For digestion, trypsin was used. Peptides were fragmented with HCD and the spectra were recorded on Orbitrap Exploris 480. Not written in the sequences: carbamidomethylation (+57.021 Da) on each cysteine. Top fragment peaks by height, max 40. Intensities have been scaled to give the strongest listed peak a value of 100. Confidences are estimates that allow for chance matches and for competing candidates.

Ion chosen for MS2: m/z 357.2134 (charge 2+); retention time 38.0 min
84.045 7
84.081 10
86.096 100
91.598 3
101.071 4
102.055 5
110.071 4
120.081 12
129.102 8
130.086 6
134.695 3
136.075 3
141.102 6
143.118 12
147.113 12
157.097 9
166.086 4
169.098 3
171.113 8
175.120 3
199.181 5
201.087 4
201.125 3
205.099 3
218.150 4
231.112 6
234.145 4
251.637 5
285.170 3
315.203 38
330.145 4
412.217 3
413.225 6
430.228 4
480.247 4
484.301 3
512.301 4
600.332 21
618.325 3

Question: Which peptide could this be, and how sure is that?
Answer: LGLDPAK
Estimated probability: 99%
Next best: none

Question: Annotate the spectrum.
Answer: 86.096 -> imm. L/I, 315.203 -> y3, 600.332 -> y6, 147.113 -> y1, 143.118 -> a2, 84.081 -> imm. K-NH3, 171.113 -> b2, 129.102 -> y1-H2O, 141.102 -> int PA-CO, 130.086 -> y1-NH3, 218.150 -> y2, 430.228 -> y4, 412.217 -> y4-H2O, 169.098 -> int PA, 201.125 -> y2-NH3

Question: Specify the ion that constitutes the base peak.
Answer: The m/z 86.096 peak is imm. L/I, meaning the immonium ion of leucine or isoleucine.

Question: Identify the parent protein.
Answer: Acetyl-CoA acetyltransferase (bktB, Q1LNN1), residues 332 to 338.